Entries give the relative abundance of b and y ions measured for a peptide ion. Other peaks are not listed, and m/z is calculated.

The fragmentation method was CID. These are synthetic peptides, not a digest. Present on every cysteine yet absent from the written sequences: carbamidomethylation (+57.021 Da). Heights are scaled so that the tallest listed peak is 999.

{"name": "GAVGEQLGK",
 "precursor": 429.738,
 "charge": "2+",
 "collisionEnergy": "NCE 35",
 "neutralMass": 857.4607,
 "ms2": [[129.066,30,"b2"],[147.113,20,"y1"],[204.134,120,"y2"],[228.134,150,"b3"],[285.156,40,"b4"],[317.218,50,"y3"],[365.708,999,"y7(2+)"],[401.227,30,"y8(2+)"],[414.198,40,"b5"],[445.277,50,"y4"],[542.257,30,"b6"],[574.320,100,"y5"],[631.341,779,"y6"],[655.341,120,"b7"],[712.362,30,"b8"],[730.409,170,"y7"]]}

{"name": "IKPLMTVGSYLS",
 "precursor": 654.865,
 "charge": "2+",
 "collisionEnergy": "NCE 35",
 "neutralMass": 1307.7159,
 "ms2": [[219.134,37,"y2"],[242.186,134,"b2"],[339.239,37,"b3"],[382.197,24,"y3"],[420.754,97,"b8(2+)"],[452.323,73,"b4"],[464.270,12,"b9(2+)"],[469.229,24,"y4"],[526.251,97,"y5"],[545.802,317,"b10(2+)"],[583.364,207,"b5"],[598.323,219,"y11(2+)"],[602.344,999,"b11(2+)"],[625.319,110,"y6"],[684.411,61,"b6"],[726.367,171,"y7"],[783.480,256,"b7"],[840.501,73,"b8"],[857.407,73,"y8"],[927.533,85,"b9"],[970.491,12,"y9"],[1067.544,755,"y10"],[1090.597,353,"b10"],[1195.639,12,"y11"],[1203.681,37,"b11"]]}

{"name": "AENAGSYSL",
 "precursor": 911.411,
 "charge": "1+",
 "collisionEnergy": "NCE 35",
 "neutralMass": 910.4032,
 "ms2": [[315.130,33,"b3"],[382.197,67,"y3"],[386.167,83,"b4"],[443.188,50,"b5"],[469.229,17,"y4"],[526.251,117,"y5"],[530.221,316,"b6"],[597.288,433,"y6"],[693.284,999,"b7"],[711.331,599,"y7"],[780.316,666,"b8"],[840.373,83,"y8"]]}

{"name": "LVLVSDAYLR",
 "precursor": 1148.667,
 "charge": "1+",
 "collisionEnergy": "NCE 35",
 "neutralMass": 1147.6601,
 "ms2": [[451.266,50,"y3"],[522.303,999,"y4"],[627.371,10,"b6"],[637.330,50,"y5"],[698.408,20,"b7"],[724.362,40,"y6"],[823.431,50,"y7"],[861.472,80,"b8"],[936.515,40,"y8"],[974.556,40,"b9"],[1035.583,30,"y9"]]}

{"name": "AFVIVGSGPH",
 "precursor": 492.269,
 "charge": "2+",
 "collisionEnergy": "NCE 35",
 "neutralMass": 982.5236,
 "ms2": [[156.077,40,"y1"],[219.113,330,"b2"],[253.130,20,"y2"],[310.151,240,"y3"],[318.181,390,"b3"],[383.216,200,"y8(2+)"],[397.183,200,"y4"],[431.265,390,"b4"],[454.204,999,"y5"],[456.751,20,"y9(2+)"],[530.334,719,"b5"],[553.273,679,"y6"],[587.355,170,"b6"],[666.357,679,"y7"],[674.387,260,"b7"],[731.409,20,"b8"],[765.425,480,"y8"]]}

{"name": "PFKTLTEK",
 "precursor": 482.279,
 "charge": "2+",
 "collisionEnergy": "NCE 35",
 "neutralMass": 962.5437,
 "ms2": [[147.113,50,"y1"],[245.128,240,"b2"],[276.155,70,"y2"],[344.705,20,"b6(2+)"],[360.219,30,"y6(2+)"],[373.223,100,"b3"],[377.203,100,"y3"],[409.226,30,"b7(2+)"],[433.753,160,"y7(2+)"],[474.271,769,"b4"],[490.287,60,"y4"],[587.355,50,"b5"],[591.335,589,"y5"],[688.403,70,"b6"],[719.430,999,"y6"],[817.445,170,"b7"],[866.498,300,"y7"]]}

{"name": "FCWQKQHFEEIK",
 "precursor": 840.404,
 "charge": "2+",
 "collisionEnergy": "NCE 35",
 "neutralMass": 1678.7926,
 "ms2": [[260.197,110,"y2"],[308.106,390,"b2"],[389.239,100,"y3"],[494.186,110,"b3"],[508.232,10,"b7(2+)"],[518.282,170,"y4"],[529.785,20,"y8(2+)"],[581.766,50,"b8(2+)"],[593.814,30,"y9(2+)"],[622.244,170,"b4"],[646.287,150,"b9(2+)"],[665.350,460,"y5"],[686.854,539,"y10(2+)"],[710.809,999,"b10(2+)"],[750.339,130,"b5"],[766.869,839,"y11(2+)"],[802.409,699,"y6"],[878.398,270,"b6"],[930.468,440,"y7"],[1015.457,350,"b7"],[1058.563,659,"y8"],[1162.525,250,"b8"],[1186.621,200,"y9"],[1291.568,340,"b9"],[1372.701,260,"y10"],[1420.610,460,"b10"],[1533.694,100,"b11"]]}